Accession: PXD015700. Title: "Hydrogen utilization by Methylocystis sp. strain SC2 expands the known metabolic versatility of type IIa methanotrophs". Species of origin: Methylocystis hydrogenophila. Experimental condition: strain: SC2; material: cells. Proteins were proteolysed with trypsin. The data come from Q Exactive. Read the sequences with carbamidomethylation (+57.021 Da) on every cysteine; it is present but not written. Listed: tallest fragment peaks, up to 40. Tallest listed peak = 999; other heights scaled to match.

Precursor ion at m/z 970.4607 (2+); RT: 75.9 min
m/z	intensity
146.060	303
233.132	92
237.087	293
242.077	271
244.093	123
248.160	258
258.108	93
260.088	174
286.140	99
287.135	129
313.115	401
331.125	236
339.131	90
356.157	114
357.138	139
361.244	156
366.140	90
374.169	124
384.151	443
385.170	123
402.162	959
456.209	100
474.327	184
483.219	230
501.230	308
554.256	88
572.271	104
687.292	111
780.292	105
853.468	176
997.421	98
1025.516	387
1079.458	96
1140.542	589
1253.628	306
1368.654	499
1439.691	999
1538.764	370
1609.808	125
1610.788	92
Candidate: DGSAAVADIDGDSYELITK (0.99)
Modified residues: none
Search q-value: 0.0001
Neutral mass: 1938.907 Da
Order not fixed by the main ion series: D1-S3, G11-D12, S13-E15, T18-K19
Peak labels: y(2) at 248.160 | y(3) at 361.244 | y(4) at 474.327 | y(7) at 853.468 | y(9) at 1025.516 | y(10) at 1140.542 | y(11) at 1253.628 | y(12) at 1368.654 | y(13) at 1439.691 | y(14) at 1538.764 | y(15) at 1609.808 | b(3) at 260.088 | b(4) at 331.125 | b(5) at 402.162 | b(6) at 501.230 | b(7) at 572.271 | b(8) at 687.292 | b(3)-H2O at 242.077 | b(4)-H2O at 313.115 | b(5)-H2O at 384.151 | b(6)-H2O at 483.219 | b(7)-H2O at 554.256 | a(5) at 374.169 | internal VAD at 286.140 | internal GSAA at 287.135